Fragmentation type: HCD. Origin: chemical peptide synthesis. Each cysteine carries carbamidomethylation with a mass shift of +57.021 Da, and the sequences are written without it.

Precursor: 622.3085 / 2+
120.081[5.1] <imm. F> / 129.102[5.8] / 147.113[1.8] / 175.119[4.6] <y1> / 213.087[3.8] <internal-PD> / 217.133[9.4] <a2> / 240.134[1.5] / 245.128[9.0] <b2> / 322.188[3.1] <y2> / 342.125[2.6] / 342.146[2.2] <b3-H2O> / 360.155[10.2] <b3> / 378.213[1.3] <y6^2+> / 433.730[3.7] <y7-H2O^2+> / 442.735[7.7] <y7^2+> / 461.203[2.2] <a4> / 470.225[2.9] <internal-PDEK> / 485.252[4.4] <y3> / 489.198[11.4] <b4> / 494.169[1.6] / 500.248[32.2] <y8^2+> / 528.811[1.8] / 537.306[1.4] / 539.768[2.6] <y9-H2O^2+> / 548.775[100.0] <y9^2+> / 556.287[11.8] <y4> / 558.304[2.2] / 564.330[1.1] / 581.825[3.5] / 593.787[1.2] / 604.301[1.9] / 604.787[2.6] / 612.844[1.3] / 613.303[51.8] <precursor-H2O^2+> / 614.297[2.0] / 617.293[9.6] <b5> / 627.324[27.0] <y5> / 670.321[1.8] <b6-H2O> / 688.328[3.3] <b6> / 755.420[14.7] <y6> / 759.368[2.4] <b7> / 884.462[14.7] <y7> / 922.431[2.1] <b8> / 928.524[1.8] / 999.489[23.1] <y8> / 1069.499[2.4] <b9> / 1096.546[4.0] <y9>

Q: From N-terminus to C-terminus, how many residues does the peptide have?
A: Number of residues: 10.

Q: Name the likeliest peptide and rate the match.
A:
#1 FPDEKAAYFR | confident